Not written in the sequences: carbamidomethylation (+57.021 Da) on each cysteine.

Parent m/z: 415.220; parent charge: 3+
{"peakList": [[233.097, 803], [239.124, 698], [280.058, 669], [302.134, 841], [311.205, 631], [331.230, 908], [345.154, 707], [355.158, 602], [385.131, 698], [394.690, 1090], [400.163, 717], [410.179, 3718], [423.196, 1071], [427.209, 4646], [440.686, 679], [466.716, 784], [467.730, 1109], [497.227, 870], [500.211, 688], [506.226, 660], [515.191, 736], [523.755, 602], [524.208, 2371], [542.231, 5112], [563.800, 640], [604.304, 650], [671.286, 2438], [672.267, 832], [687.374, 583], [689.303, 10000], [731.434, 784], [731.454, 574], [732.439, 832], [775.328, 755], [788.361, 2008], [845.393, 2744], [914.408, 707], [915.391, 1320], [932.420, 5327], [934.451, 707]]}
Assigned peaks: y5 2+ = 345.154, y6 2+ = 394.690, internal FDH = 400.163, y3-NH3 = 410.179, y7 2+ = 423.196, y3 = 427.209, y8 2+ = 466.716, internal FDHD = 515.191, y4 = 542.231, y5-H2O = 671.286, y5-NH3 = 672.267, y5 = 689.303, y6 = 788.361, y7 = 845.393, y8-H2O = 914.408, y8-NH3 = 915.391, y8 = 932.420
Leading candidate: VVLSGVFDHDR
Confidence in the match: 99%
Also possible: n/a
Chemical formula: C55H86N16O17 | Monoisotopic mass: 1242.6357 Da | Bond coverage: 6 of 10 | Protein match: SURF1-like protein (CCNA_01847, A0A0H3CAG2) | Protein's organism: Caulobacter vibrioides | Observed mass: 1242.638 Da

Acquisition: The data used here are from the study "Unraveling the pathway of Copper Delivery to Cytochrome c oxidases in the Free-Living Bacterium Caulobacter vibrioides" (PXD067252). Sample species: Caulobacter vibrioides NA1000. Washed cell pellets lysed by pressure disruption with 0.01% SDS; FASP with DTT/iodoacetamide and overnight trypsin digestion; nanoElute C18 25 cm nano-LC coupled to timsTOF Pro, DDA-PASEF, Mascot search. The sample: strain: NA1000; material: whole cells. The protease used was trypsin. Acquired on timsTOF Pro.